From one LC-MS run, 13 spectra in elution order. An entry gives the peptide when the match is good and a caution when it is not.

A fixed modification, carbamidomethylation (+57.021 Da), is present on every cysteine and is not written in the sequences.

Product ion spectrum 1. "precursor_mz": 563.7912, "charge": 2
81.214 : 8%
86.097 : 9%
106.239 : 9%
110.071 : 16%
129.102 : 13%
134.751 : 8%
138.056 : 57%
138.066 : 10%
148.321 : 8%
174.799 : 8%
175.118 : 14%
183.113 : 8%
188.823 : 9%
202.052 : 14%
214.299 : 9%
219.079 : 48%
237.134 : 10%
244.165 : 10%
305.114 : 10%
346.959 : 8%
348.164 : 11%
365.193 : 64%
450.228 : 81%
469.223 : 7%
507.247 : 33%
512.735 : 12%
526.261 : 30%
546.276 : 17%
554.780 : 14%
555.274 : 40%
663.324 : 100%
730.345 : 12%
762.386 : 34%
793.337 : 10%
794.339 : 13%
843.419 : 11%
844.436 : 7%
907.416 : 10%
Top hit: LNHVHTSYR
Probability: 98%
Modifications: none
Elemental formula: C49H75N17O14
Bonds covered: 6 of 8
From protein: Acetyl-CoA carboxylase (PSYICH_LOCUS350, A0A9P0CJ11)
Taxon: Psylliodes chrysocephalus
Interpreted peaks:
175.118	y1
526.261	y4
663.324	y5
762.386	y6
450.228	y7++
507.247	y8++
365.193	b3
348.164	b3-NH3
554.780	parent-H2O++
555.274	parent-NH3++
237.134	HV internal
86.097	Imm-L/I
110.071	Imm-H

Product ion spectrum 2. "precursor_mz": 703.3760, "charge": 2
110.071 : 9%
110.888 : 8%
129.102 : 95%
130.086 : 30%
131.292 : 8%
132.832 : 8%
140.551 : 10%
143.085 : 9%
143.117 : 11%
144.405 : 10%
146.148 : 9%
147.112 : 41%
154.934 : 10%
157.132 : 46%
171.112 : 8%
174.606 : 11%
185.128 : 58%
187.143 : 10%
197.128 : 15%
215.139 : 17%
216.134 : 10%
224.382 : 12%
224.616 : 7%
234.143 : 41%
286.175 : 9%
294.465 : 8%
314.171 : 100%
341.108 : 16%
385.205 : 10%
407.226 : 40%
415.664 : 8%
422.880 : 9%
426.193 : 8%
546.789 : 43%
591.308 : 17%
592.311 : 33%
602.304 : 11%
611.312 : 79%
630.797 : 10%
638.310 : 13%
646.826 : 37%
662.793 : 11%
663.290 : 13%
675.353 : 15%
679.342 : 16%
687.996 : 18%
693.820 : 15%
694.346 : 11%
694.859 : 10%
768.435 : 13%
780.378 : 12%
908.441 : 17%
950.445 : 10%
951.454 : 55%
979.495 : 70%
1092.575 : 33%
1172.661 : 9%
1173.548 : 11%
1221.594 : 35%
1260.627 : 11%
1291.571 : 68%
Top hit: no peptide assigned

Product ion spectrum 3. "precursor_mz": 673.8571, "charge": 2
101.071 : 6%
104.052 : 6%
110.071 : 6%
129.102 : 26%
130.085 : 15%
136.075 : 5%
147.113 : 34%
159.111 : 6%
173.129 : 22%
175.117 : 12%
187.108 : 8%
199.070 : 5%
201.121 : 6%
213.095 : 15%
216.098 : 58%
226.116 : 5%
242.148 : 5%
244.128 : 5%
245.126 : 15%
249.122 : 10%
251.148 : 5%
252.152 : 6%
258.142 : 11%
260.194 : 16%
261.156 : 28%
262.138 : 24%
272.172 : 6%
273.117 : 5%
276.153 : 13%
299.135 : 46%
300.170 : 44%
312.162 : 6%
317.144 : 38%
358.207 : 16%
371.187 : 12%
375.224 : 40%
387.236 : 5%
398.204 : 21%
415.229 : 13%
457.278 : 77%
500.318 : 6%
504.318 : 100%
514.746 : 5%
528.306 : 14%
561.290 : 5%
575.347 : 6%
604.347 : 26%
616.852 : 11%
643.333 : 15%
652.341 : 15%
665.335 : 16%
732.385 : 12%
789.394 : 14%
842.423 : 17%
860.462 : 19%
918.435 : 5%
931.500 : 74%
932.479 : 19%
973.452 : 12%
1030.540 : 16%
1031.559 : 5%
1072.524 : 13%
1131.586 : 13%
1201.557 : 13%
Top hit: TNTVAQQFPVNK
Probability: 99%
Modifications: none
Elemental formula: C59H95N17O19
Bonds covered: 8 of 11
From protein: Phenylalanine--tRNA ligase beta subunit (PSYICH_LOCUS367, A0A9P0CI58)
Taxon: Psylliodes chrysocephalus
Interpreted peaks:
147.113	y1
261.156	y2
457.278	y4
604.347	y5
860.462	y7
931.500	y8
216.098	b2
317.144	b3
129.102	y1-H2O
130.085	y1-NH3
244.128	y2-NH3
199.070	b2-NH3
299.135	b3-H2O
398.204	b4-H2O
101.071	Imm-Q

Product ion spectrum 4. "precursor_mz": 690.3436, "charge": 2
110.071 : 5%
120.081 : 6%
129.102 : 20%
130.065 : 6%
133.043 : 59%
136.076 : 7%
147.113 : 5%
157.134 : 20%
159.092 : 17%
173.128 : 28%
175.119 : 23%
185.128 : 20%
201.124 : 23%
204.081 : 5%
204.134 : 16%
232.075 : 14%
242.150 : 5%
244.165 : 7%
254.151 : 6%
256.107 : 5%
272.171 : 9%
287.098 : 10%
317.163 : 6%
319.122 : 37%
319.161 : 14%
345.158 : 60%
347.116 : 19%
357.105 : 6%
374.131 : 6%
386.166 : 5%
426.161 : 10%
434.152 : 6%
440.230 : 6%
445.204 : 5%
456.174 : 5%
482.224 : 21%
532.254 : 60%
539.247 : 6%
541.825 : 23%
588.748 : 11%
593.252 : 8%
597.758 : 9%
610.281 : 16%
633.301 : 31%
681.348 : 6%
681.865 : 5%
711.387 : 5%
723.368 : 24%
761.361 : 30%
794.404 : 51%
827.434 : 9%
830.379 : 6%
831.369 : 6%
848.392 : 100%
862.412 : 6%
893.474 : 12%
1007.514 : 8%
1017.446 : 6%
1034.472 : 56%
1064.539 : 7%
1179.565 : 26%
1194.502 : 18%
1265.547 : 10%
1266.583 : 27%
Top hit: no confident match
Part of the spectrum fits: IACWSQTPMER [z=2] - y1 175.119, b2 185.128, b3 345.158, y4 532.254, y5 633.301, y6 761.361, y7 848.392, y8 1034.472, y9 1194.502, y10 1265.547

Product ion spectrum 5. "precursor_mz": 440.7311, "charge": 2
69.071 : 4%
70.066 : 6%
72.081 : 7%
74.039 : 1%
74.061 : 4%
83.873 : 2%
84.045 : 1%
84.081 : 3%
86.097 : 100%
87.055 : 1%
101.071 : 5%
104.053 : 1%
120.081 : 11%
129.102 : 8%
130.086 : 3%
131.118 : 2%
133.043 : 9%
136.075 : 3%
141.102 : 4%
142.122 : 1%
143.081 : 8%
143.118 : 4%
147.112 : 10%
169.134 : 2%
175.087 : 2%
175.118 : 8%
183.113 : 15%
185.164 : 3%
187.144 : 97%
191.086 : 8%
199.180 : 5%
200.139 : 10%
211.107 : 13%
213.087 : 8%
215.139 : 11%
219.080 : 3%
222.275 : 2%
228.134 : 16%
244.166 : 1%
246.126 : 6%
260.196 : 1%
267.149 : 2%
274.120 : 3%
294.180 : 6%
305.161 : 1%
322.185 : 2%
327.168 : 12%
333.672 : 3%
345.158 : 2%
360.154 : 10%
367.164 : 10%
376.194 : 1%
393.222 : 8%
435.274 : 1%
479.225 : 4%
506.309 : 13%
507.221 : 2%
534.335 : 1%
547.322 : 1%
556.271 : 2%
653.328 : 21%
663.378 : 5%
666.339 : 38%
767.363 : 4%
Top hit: INPDFFK
Probability: 80%
Interpreted peaks:
147.112	y1
294.180	y2
556.271	y4
653.328	y5
327.168	y5++
767.363	y6
228.134	b2
129.102	y1-H2O
130.086	y1-NH3
211.107	b2-NH3
200.139	a2
360.154	PDF internal
507.221	PDFF internal
70.066	Imm-P
84.081	Imm-K-NH3
86.097	Imm-L/I
87.055	Imm-N
120.081	Imm-F

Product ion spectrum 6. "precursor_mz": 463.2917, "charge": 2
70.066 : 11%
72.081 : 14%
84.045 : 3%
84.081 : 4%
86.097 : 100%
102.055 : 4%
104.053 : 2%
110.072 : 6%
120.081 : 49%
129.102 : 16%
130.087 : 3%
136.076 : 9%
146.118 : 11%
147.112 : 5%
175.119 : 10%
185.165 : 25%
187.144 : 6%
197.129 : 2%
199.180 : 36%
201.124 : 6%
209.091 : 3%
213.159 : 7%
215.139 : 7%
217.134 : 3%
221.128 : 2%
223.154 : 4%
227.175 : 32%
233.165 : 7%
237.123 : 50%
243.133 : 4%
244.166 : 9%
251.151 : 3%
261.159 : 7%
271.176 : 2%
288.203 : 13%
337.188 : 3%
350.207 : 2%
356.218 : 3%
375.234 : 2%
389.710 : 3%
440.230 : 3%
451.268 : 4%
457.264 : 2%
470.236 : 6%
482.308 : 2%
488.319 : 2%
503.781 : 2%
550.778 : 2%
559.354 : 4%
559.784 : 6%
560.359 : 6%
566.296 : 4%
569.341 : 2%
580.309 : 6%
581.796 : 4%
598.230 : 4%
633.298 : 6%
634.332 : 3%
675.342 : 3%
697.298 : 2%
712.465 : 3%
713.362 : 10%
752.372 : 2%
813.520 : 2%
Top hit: unknown

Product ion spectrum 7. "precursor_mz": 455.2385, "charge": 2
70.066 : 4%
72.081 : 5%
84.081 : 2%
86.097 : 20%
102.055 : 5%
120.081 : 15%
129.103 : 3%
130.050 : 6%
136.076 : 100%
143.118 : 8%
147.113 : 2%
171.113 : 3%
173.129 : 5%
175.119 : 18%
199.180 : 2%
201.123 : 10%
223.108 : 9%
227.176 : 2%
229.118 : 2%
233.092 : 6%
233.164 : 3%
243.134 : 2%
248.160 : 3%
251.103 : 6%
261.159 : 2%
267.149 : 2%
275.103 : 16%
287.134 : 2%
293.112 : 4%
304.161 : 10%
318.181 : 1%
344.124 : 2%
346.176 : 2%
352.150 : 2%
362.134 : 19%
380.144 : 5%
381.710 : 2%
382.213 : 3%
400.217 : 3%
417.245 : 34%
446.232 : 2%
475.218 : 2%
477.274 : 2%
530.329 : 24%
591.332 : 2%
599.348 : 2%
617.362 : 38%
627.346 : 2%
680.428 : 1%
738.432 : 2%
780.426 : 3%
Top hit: unknown

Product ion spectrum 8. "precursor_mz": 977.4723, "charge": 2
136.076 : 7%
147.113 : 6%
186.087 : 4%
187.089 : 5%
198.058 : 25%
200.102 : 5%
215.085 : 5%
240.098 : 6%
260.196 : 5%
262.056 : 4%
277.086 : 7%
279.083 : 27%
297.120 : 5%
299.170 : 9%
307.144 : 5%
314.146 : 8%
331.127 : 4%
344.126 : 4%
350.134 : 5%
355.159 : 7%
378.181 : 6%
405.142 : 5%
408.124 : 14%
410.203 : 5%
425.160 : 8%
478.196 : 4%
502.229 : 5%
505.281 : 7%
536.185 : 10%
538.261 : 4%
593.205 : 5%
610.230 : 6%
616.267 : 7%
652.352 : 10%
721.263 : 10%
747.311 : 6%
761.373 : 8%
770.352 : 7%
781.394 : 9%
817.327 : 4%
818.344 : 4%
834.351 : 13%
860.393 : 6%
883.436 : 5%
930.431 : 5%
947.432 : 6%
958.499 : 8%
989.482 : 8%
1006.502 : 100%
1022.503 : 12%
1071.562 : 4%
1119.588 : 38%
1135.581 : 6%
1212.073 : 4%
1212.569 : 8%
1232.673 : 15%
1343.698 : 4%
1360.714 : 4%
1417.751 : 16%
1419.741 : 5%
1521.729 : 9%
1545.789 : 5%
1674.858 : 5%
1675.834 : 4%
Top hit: unidentified

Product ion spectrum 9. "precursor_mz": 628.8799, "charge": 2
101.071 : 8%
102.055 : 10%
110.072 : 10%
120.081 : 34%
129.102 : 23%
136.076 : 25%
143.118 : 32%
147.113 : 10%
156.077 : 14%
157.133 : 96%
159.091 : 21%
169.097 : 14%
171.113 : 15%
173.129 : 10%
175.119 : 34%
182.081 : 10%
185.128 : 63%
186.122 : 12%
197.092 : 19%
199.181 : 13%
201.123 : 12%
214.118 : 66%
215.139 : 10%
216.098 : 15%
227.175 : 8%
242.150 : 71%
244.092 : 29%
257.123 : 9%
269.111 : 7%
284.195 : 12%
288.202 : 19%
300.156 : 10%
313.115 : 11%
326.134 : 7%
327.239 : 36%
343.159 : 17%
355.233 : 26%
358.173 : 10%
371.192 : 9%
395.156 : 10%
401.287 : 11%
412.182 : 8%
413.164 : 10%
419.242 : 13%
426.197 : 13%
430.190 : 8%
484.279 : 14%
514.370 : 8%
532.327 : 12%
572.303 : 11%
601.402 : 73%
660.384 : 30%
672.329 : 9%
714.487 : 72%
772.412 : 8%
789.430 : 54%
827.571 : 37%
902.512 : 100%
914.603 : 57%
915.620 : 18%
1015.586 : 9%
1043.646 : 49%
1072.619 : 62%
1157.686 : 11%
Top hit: VNESLISLLLR
Probability: 99%
Modifications: none
Elemental formula: C56H101N15O17
Bonds covered: 10 of 10
From protein: E3 ubiquitin-protein ligase (PSYICH_LOCUS861, A0A9P0CG08)
Taxon: Psylliodes chrysocephalus
Interpreted peaks:
175.119	y1
288.202	y2
401.287	y3
514.370	y4
601.402	y5
714.487	y6
827.571	y7
914.603	y8
1043.646	y9
1157.686	y10
214.118	b2
343.159	b3
430.190	b4
197.092	b2-NH3
326.134	b3-NH3
412.182	b4-H2O
413.164	b4-NH3
186.122	a2
102.055	Imm-E

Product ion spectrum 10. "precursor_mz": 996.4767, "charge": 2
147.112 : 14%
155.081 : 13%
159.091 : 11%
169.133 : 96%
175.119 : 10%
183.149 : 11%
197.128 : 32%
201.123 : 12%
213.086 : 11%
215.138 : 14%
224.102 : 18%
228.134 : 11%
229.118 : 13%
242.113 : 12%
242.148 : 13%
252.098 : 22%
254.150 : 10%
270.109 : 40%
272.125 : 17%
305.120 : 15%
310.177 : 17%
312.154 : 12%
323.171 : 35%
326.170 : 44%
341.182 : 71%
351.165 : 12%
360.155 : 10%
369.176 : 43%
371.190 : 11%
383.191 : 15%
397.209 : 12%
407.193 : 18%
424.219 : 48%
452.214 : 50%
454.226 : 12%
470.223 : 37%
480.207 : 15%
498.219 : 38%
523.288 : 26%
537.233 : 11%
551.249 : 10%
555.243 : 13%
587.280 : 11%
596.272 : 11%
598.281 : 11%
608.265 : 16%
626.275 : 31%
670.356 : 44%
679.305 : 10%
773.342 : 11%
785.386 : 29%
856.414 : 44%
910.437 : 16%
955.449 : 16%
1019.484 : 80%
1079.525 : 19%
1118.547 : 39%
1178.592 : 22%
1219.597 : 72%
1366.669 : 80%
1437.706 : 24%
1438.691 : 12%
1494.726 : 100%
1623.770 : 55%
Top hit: no peptide assigned

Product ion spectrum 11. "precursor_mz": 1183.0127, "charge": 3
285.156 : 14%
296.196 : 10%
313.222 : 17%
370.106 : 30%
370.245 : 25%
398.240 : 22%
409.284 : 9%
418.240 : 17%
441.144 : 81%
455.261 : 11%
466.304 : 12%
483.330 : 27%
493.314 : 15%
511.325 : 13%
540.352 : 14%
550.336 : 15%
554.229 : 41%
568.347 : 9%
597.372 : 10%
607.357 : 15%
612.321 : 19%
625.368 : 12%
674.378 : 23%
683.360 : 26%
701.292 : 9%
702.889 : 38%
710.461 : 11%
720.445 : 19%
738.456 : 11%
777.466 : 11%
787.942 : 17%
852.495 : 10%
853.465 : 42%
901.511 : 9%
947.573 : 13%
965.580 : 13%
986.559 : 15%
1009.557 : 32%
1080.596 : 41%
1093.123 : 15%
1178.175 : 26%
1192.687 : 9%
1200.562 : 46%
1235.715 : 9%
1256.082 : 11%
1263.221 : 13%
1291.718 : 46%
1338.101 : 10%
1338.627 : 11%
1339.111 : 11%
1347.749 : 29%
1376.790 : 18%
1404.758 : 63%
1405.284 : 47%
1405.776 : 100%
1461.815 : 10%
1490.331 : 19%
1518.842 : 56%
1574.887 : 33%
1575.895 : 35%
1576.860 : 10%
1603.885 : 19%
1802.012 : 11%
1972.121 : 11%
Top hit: not identified

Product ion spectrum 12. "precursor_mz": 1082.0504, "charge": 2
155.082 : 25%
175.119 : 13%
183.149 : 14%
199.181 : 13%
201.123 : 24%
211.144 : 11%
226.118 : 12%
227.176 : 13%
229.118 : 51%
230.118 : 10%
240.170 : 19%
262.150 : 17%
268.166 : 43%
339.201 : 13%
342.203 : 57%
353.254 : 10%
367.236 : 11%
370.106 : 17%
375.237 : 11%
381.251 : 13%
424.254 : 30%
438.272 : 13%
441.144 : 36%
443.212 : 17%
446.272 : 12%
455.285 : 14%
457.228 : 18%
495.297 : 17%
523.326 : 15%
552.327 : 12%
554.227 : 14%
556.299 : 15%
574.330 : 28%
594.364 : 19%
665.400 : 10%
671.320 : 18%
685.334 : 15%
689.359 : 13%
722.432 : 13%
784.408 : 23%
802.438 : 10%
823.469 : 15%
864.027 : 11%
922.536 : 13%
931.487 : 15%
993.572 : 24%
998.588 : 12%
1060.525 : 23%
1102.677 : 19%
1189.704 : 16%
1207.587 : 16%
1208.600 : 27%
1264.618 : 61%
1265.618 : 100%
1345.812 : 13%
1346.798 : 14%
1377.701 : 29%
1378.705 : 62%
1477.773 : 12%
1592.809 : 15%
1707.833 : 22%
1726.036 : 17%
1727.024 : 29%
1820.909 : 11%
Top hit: unknown

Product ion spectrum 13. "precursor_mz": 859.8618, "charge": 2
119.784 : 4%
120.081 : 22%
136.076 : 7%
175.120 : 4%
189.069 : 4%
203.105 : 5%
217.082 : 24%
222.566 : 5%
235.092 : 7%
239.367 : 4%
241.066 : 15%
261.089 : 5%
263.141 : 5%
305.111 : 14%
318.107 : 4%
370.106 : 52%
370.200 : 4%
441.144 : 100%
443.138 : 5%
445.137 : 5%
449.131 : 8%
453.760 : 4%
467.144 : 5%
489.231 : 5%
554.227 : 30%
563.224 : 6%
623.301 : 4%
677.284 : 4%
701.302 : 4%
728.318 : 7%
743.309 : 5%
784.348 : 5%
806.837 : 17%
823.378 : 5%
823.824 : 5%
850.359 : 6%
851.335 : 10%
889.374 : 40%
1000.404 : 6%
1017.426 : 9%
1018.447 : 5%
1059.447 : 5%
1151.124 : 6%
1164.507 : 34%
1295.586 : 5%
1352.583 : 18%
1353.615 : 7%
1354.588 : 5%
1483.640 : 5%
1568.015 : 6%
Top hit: no reliable match

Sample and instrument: Material from Psylliodes chrysocephalus was analysed. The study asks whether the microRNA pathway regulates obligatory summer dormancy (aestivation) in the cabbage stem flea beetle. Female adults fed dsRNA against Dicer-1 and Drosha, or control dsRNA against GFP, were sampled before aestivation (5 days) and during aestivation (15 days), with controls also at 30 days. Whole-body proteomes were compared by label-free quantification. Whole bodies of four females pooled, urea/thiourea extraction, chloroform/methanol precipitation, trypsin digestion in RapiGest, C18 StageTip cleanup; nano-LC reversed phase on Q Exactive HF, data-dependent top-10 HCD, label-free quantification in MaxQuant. The enzyme used for digestion was trypsin. The method of fragmentation was HCD.